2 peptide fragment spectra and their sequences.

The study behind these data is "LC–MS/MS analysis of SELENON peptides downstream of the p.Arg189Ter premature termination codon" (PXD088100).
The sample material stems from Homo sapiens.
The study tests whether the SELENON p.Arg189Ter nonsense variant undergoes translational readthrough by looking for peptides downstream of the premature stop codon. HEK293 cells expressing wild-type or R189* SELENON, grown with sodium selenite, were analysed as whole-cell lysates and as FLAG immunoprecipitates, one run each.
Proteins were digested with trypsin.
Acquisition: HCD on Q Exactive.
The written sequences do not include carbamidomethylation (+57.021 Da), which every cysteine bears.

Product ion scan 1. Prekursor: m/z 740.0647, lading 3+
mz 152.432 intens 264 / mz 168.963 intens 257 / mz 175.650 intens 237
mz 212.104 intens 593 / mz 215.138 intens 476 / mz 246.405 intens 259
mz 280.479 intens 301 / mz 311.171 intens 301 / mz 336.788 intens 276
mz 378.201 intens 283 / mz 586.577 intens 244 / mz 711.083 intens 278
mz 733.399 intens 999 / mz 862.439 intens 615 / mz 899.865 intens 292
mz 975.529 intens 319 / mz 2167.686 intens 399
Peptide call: TLYVEEVVPNVIEPSFGLGR - very likely
Interpreted peaks: 212.104 -> int PN | 215.138 -> b2 | 311.171 -> int VPN | 378.201 -> b3 | 733.399 -> y7 | 862.439 -> y8 | 975.529 -> y9

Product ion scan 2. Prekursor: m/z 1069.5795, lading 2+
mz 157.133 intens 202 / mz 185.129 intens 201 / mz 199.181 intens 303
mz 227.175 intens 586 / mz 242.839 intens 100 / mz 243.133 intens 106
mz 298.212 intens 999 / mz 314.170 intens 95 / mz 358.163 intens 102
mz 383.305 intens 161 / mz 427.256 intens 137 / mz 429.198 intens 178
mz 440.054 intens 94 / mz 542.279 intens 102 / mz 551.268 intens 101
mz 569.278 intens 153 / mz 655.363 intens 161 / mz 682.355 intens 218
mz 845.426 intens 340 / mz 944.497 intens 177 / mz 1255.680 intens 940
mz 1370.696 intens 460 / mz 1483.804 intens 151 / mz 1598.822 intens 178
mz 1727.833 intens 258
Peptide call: LLAIEDIDPTLVYIQYMK - near certain
Interpreted peaks: 157.133 -> int LA-CO | 185.129 -> int LA | 199.181 -> a2 | 227.175 -> b2 | 243.133 -> int IE | 298.212 -> b3 | 314.170 -> int AIE | 358.163 -> int IED | 427.256 -> int LAIE | 429.198 -> int AIED | 551.268 -> y4-H2O | 569.278 -> y4 | 655.363 -> b6 | 682.355 -> y5 | 845.426 -> y6 | 944.497 -> y7 | 1255.680 -> y10 | 1370.696 -> y11 | 1483.804 -> y12 | 1598.822 -> y13 | 1727.833 -> y14